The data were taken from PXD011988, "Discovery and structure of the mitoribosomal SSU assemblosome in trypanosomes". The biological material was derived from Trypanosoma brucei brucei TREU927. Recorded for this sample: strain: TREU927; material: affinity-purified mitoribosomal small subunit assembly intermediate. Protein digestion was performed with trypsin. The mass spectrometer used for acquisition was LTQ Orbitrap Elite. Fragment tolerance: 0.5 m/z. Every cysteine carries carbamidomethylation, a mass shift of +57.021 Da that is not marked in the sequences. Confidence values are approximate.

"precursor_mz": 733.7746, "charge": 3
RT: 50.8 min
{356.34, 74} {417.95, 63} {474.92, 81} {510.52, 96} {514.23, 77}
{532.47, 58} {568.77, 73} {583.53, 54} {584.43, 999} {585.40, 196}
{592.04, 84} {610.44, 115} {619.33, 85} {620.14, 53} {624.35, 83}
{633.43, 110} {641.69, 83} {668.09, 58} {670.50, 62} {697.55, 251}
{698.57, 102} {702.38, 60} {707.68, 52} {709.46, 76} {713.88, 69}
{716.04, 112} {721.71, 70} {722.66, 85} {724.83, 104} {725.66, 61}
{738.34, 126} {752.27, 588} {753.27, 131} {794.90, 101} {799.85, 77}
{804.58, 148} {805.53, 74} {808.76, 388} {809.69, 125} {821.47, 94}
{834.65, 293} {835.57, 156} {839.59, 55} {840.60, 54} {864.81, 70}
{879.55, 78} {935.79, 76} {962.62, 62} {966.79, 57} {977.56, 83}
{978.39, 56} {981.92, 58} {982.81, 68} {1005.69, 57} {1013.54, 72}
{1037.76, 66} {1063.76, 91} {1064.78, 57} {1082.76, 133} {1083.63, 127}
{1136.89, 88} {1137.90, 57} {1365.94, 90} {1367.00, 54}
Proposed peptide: RLILQQLTAVTQHIPLQAR
Reliability: 99%
Next best: none
Modifications: none
Molecular formula: C98H171N31O26
Error: +0.4 ppm
Explained intensity: 58%
Bonds covered: 10 of 18
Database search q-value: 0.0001
Protein: Chaperone protein DNAJ, putative (Tb07.29K4.580, Q57VS0)
Taxon: Trypanosoma brucei
Ion assignments:
ion	m/z
y5	584.43
y6 +I	697.55
y7 +H	834.65
y7^2+	417.95
y8 +Q	962.62
y9 +T	1063.76
y9^2+	532.47
y12^2+ +TAV	668.09
y13^2+ +L	724.83
b8	966.79
b9 +A	1037.76
b10 +V	1136.89
b11^2+ +T	619.33
b12 +Q	1365.94
b13^2+ +H	752.27
b14^2+ +I	808.76
b17^2+ +PLQ	977.56
y3-H2O	356.34
b9-H2O^2+	510.52
b11-H2O^2+	610.44
y5 iso1	585.40
y6 iso1	698.57
y7 iso1	835.57
y9 iso1	1064.78
b10 iso1	1137.90
b12 iso1	1367.00